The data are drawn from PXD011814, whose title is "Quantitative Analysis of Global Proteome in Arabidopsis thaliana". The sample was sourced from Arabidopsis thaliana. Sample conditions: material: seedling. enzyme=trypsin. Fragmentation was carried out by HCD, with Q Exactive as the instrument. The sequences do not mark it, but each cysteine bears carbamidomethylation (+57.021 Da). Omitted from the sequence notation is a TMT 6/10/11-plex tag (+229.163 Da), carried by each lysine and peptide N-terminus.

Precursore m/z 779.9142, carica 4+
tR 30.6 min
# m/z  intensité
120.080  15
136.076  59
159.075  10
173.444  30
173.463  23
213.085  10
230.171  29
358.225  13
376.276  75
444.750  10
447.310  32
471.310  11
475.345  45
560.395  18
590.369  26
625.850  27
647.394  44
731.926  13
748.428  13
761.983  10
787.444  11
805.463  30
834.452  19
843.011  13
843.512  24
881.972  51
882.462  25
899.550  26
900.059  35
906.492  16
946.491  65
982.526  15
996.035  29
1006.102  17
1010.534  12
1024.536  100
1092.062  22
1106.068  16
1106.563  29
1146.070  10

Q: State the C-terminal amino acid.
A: Lysine [K].

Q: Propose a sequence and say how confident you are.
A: QIFSEFSGGIRPVDEVGYTGTGDVK
Est. probability: 99%
Runners-up: nothing close

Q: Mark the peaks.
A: 120.08 (imm F), 136.08 (imm Y), 159.08 (TG internal), 230.17 (cleaved tag), 358.23 (b1), 376.28 (y1), 444.75 (y7-H2O++), 471.31 (b2), 475.35 (y2), 590.37 (y3), 647.39 (y4), 748.43 (y5), 787.44 (y6-H2O), 805.46 (y6), 834.45 (b5), 881.97 (b14++), 946.49 (b15++), 996.04 (b16++), 1024.54 (b17++), 1106.07 (b18++), 1106.56 (b18++ M+1)